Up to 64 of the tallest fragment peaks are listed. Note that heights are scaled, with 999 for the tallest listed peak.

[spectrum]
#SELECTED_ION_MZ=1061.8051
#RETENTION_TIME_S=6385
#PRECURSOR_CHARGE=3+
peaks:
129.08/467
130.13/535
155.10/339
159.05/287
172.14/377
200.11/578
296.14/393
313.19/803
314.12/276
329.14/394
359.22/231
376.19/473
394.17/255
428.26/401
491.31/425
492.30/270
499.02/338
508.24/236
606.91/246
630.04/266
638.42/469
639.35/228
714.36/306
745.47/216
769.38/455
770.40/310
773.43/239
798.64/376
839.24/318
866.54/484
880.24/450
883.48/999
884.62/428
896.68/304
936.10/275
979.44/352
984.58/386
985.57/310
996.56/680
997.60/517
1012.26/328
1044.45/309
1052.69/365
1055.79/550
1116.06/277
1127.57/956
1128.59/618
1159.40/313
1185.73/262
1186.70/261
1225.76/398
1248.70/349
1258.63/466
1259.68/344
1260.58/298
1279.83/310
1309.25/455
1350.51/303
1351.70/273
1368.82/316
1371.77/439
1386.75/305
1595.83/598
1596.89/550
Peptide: QALVNCNWSSFNDETCLMMINMFDKTK 90%
Precursor mass error: -2.2 ppm; Protein's organism: Homo sapiens; Residues whose order the peaks leave open: Q1-A2, N5-C16, K25-K27
Fragment assignments: 376.19 -> y3, 491.31 -> y4, 638.42 -> y5, 769.38 -> y6, 883.48 -> y7, 996.56 -> y8, 499.02 -> y8 2+, 1127.57 -> y9, 1258.63 -> y10, 630.04 -> y10 2+, 1371.77 -> y11, 1386.75 -> y23 2+, 200.11 -> b2, 313.19 -> b3, 359.22 -> y3-NH3, 394.17 -> b4-H2O, 508.24 -> b5-H2O, 172.14 -> a2, 1055.79 -> p-H2O 3+, 159.05 -> imm(W), 639.35 -> y5 13C, 884.62 -> y7 13C, 997.60 -> y8 13C, 1128.59 -> y9 13C, 1259.68 -> y10 13C

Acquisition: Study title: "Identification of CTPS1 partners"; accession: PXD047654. Taxonomy: Homo sapiens. The sample: strain: HEK293T; material: cells; extract: GFP-Trap immunoprecipitate, on-bead tryptic digest. Enzyme: trypsin. Instrument: Orbitrap Fusion (fragmentation by HCD). MS2 resolution: low (0.5 m/z tolerance).